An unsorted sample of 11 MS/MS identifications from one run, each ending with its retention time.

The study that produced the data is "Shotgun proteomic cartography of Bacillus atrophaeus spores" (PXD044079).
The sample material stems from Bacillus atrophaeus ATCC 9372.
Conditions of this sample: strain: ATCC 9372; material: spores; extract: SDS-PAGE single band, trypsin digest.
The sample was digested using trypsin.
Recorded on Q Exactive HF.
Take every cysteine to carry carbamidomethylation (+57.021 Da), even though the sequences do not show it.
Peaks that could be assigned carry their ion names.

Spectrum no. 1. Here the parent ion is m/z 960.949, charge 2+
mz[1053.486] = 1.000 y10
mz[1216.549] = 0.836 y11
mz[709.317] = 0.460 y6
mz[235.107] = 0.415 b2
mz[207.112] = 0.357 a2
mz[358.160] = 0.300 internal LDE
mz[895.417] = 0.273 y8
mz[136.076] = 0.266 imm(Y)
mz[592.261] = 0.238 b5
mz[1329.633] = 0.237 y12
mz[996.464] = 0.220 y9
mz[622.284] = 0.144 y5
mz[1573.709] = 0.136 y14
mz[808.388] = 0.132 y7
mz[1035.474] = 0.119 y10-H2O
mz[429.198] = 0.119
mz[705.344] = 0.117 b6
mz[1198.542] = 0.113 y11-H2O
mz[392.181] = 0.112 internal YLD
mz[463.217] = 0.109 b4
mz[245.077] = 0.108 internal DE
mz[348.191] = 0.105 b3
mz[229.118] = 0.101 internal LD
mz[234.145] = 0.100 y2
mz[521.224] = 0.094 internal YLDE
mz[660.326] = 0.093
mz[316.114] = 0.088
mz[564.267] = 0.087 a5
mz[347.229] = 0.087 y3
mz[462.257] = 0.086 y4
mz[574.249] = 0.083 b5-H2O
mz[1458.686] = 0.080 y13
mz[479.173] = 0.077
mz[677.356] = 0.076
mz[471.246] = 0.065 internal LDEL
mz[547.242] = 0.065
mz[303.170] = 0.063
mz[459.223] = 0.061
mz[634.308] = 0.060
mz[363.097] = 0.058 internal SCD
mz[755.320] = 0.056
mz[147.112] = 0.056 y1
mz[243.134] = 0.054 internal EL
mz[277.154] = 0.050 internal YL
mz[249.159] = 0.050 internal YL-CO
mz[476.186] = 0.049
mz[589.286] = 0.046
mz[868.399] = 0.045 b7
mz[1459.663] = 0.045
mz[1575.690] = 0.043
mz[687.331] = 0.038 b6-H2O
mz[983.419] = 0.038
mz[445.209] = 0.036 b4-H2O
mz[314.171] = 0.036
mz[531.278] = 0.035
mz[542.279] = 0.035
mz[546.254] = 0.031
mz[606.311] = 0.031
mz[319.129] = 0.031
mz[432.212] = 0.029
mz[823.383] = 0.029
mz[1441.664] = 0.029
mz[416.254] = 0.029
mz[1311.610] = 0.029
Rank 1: AYLDELYGTSVSCDLSK (prob. 99%)
RT (min): 106.4

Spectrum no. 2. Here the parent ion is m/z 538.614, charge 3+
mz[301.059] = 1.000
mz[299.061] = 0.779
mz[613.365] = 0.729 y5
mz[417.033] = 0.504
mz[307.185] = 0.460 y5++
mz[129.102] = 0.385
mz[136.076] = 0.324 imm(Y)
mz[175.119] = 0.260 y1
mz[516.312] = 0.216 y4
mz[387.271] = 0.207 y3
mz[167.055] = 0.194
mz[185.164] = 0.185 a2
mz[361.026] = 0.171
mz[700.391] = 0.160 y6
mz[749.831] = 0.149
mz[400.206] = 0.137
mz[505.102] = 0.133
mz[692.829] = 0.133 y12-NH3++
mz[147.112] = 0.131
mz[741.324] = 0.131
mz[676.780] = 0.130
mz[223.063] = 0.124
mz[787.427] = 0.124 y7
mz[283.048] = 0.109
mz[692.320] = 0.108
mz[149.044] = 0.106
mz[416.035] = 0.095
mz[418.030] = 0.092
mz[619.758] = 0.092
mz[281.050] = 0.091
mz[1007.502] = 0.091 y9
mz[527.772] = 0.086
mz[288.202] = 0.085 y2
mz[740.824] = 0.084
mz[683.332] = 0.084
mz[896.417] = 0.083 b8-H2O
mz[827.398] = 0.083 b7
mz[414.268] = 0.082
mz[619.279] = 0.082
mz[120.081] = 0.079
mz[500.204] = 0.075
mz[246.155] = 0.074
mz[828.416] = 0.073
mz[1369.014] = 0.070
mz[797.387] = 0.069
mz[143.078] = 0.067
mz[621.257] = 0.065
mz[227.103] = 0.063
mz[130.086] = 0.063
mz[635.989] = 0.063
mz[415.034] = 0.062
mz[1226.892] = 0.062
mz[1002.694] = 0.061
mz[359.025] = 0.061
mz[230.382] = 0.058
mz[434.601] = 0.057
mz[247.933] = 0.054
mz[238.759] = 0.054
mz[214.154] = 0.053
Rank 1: VIQHEGYSSPEVIR (prob. 99%)
RT (min): 47.5

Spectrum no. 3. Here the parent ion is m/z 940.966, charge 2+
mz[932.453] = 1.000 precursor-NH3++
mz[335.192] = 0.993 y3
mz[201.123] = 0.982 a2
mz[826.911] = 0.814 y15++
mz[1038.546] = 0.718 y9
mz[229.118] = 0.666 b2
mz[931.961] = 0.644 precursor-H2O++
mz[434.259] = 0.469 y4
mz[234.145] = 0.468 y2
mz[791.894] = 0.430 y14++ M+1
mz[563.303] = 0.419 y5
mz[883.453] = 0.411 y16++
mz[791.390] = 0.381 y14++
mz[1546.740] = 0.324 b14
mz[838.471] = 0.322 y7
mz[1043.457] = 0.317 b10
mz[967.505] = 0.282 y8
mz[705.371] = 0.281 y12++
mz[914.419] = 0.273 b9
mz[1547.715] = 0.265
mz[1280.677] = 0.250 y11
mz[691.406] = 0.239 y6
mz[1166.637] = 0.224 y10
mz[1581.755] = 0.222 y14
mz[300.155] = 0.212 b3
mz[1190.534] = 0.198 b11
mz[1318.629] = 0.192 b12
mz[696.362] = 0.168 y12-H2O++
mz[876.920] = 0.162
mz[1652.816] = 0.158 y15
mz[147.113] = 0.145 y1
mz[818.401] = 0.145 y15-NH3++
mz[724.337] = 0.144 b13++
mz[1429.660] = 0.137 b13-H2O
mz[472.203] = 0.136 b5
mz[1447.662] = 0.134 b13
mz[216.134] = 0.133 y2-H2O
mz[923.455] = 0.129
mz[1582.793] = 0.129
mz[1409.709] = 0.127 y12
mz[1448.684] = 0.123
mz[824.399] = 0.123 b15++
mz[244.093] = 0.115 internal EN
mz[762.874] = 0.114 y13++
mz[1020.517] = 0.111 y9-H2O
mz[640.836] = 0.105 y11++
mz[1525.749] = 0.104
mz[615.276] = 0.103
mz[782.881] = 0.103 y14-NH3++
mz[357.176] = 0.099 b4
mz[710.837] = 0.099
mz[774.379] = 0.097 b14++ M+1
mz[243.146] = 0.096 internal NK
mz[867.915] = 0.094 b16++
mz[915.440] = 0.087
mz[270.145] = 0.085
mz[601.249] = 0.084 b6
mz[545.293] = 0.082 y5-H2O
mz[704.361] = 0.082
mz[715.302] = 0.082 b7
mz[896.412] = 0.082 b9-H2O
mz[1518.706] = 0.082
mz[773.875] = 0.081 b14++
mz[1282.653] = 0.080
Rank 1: DIAGDENKAEFKEVTSK (prob. 99%)
RT (min): 49.0

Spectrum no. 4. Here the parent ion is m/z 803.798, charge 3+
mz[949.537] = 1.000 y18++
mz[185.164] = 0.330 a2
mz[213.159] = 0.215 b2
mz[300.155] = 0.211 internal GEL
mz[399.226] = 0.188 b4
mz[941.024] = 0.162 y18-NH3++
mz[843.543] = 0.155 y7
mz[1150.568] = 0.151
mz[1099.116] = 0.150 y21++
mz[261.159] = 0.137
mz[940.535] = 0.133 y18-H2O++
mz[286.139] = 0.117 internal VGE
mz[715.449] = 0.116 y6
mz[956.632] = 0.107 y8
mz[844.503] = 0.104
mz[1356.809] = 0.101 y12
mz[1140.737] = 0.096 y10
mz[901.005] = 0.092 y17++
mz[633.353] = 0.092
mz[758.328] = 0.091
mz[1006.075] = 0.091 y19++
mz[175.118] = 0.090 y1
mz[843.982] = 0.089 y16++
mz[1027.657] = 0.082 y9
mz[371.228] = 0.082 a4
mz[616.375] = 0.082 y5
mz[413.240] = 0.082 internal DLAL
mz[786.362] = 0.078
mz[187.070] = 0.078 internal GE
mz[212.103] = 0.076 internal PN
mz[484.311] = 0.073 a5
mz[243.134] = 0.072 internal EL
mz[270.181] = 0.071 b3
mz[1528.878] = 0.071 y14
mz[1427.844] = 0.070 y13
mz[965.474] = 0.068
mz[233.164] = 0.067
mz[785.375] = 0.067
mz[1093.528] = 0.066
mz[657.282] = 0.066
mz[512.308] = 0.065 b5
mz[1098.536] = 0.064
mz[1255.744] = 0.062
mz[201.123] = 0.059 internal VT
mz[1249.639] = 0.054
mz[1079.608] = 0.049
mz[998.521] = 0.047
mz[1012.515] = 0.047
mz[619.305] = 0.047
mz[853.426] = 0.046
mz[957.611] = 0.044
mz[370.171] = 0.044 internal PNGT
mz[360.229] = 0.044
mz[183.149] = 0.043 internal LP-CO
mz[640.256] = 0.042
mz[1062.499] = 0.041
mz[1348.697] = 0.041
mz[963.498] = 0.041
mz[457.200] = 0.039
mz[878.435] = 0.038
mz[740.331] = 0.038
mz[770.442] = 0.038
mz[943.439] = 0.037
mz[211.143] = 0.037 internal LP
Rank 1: LVGELPNGTTATDLALKVTQVLR (prob. 99%)
RT (min): 114.4

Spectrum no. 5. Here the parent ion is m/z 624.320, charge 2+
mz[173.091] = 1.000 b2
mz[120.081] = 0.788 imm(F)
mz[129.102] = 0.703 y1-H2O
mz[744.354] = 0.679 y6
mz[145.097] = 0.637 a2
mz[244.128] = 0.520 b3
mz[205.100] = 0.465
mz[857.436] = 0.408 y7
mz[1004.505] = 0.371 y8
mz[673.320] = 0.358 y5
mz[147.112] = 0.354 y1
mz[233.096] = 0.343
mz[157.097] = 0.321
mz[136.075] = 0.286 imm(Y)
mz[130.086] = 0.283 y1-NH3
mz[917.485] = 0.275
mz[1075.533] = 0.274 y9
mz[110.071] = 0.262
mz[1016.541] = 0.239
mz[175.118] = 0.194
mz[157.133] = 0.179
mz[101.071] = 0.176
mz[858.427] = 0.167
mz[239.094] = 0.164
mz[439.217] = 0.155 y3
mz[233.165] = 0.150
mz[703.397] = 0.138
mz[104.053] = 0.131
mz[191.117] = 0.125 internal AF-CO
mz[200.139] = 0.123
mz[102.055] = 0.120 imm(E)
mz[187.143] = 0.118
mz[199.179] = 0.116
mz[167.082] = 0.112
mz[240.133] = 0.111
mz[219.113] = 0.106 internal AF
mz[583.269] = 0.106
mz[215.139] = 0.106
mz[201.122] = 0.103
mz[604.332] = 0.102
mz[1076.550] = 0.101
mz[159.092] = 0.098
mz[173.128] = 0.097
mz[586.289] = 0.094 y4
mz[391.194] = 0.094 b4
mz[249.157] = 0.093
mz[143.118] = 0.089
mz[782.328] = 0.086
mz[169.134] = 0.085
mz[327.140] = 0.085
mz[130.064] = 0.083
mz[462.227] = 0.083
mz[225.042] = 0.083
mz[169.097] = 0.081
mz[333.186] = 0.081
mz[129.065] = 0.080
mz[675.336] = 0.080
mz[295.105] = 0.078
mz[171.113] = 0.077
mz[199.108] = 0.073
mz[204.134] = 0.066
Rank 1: TAAFIASFYEK (prob. 99%)
RT (min): 95.5

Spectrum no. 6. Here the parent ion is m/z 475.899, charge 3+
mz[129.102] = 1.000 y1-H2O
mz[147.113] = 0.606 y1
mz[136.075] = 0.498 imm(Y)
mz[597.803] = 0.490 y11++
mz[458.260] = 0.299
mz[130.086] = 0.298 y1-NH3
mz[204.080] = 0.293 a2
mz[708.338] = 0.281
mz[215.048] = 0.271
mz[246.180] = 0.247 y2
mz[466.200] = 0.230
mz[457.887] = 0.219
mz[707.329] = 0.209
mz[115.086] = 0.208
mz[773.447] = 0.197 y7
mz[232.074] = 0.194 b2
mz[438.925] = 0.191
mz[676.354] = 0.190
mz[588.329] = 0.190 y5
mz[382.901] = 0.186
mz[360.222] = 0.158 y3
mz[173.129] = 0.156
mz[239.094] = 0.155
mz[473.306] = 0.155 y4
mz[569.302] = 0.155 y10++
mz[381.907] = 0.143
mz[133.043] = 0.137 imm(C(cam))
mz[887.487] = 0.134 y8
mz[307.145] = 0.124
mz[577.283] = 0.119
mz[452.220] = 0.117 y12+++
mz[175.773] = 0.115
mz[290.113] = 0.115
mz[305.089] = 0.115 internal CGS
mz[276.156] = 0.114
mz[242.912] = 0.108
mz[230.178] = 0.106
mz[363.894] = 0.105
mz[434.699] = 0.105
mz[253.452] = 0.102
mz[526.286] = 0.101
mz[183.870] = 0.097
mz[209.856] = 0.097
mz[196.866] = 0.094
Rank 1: ACGSYNGKDINVK (prob. 99%)
RT (min): 29.1

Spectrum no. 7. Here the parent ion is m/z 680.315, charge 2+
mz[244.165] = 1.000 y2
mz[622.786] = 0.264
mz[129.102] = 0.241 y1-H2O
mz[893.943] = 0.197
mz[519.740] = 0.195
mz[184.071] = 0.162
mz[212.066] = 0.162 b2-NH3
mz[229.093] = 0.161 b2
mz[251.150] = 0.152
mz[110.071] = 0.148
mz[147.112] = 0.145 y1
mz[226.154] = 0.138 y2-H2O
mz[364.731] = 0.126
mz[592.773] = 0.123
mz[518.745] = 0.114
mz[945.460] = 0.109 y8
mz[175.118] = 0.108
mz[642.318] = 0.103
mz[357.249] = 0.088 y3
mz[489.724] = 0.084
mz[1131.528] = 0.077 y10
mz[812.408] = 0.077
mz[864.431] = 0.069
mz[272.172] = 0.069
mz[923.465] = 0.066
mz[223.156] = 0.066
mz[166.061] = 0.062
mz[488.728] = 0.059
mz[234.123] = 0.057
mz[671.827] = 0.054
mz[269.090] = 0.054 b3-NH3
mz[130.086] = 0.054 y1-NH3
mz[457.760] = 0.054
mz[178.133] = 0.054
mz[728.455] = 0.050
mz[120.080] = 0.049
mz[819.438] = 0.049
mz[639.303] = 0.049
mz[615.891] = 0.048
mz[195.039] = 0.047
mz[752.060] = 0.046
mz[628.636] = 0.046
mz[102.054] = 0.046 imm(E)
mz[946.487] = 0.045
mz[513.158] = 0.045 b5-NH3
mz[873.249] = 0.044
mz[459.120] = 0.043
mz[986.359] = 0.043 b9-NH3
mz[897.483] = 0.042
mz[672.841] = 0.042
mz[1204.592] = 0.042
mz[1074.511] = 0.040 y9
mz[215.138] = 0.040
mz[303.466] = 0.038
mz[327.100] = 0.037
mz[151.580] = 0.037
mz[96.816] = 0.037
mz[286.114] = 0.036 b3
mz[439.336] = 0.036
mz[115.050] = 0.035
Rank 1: NNGEDNDMLIPK (prob. 99%)
RT (min): 64.4

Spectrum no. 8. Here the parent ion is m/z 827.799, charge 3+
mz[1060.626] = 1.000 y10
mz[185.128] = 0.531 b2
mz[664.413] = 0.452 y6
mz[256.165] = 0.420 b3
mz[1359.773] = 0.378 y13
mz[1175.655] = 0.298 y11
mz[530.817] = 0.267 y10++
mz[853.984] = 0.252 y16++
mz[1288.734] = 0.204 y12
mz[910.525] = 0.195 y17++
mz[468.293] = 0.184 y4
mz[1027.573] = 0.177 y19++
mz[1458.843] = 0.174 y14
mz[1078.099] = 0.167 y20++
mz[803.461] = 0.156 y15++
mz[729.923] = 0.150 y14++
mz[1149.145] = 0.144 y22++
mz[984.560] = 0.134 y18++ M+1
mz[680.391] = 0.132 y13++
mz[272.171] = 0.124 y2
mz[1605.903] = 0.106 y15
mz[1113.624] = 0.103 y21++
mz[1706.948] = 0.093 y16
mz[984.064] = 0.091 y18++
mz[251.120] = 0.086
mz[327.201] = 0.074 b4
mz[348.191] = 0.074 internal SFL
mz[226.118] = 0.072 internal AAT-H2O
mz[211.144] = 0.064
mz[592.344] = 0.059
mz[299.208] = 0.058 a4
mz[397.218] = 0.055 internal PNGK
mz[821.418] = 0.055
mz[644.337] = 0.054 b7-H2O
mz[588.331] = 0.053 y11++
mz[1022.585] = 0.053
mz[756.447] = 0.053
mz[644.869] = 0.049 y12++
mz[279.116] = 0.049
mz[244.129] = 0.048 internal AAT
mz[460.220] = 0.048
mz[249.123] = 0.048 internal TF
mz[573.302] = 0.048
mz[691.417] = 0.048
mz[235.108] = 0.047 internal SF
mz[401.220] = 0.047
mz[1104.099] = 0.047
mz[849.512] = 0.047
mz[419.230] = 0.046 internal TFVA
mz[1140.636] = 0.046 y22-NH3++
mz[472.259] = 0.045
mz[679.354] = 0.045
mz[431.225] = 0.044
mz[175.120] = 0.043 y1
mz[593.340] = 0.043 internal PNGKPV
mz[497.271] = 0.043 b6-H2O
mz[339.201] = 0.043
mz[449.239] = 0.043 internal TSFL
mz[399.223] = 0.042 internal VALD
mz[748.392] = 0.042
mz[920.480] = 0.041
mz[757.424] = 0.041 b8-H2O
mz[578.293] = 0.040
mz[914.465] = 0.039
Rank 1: ALAATSFLTFVALDPNGKPVPVPR (prob. 99%)
RT (min): 114.2

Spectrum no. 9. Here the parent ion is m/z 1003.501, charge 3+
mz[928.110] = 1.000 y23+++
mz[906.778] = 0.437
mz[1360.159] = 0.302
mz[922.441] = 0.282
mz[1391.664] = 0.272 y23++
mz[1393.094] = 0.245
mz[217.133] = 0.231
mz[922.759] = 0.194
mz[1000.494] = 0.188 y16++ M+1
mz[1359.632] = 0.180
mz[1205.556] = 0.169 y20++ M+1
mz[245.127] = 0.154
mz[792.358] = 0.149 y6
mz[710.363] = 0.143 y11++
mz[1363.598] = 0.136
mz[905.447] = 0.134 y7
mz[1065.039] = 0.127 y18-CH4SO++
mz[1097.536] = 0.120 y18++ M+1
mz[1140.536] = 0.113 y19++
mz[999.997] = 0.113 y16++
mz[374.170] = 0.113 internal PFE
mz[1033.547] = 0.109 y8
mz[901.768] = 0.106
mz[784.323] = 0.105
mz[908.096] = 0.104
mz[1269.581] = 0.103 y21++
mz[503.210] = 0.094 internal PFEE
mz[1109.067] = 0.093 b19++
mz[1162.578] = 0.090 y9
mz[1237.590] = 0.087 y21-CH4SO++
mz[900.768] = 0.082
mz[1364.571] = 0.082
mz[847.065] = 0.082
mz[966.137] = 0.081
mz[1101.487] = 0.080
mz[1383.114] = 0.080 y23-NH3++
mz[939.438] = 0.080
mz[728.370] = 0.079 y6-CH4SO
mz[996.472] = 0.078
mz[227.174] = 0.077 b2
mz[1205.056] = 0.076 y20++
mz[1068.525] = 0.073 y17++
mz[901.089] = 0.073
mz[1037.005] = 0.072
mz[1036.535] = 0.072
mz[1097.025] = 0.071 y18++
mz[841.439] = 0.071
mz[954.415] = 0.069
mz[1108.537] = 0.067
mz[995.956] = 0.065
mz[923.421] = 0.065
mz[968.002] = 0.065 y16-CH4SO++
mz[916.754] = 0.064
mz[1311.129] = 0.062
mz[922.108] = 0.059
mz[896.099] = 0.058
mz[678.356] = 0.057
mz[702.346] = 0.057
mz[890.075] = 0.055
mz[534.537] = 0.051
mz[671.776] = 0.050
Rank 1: LIPFEESGHGLFFDEKEKLNNEIM[Oxidation]R (prob. 99%)
RT (min): 95.5

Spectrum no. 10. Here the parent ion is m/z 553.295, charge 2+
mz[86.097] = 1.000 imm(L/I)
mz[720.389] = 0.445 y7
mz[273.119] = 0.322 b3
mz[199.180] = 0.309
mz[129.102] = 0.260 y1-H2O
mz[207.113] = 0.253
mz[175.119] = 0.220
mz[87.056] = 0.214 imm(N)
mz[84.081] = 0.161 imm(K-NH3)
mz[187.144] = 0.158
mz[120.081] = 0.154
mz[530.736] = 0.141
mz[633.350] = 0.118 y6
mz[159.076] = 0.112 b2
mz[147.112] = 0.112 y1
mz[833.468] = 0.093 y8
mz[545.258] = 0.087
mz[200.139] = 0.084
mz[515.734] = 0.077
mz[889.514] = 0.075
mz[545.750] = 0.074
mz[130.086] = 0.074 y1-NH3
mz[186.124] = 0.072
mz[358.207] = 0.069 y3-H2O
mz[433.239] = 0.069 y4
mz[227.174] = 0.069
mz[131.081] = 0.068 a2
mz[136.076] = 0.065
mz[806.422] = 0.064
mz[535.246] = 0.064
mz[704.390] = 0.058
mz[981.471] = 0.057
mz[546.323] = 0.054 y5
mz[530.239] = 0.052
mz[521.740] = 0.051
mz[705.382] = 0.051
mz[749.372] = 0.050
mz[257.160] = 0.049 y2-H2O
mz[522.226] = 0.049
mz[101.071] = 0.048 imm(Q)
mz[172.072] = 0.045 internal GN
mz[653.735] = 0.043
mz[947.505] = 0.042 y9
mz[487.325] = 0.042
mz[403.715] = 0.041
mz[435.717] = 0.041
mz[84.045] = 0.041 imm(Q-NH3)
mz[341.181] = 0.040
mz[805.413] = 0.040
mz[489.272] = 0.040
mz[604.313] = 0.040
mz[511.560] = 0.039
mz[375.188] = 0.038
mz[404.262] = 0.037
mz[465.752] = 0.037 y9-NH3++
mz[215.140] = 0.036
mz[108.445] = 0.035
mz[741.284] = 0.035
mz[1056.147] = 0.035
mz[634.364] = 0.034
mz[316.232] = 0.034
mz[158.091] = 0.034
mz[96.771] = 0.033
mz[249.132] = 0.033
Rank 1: TGNISSLGTQK (prob. 99%)
RT (min): 35.1

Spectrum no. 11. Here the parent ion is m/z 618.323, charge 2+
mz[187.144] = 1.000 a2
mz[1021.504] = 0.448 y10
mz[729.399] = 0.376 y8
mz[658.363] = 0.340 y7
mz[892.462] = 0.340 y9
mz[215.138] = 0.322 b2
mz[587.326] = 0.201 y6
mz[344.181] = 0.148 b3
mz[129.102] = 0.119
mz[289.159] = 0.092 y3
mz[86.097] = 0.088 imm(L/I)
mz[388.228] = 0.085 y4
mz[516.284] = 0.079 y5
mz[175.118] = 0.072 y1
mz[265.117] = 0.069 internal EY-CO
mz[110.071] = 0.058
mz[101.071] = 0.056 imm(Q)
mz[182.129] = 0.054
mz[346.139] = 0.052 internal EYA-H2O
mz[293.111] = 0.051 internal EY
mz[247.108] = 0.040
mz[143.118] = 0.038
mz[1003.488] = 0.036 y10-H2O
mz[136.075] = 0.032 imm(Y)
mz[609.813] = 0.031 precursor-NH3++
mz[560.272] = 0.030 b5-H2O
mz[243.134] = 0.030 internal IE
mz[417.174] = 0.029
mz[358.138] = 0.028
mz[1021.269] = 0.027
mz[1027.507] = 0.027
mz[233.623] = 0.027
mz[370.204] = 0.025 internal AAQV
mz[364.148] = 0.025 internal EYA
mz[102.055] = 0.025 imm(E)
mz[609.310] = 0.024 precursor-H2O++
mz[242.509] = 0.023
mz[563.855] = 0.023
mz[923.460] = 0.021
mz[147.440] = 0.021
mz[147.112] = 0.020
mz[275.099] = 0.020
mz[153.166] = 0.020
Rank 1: TIEYAAAQVGGR (prob. 99%)
RT (min): 54.1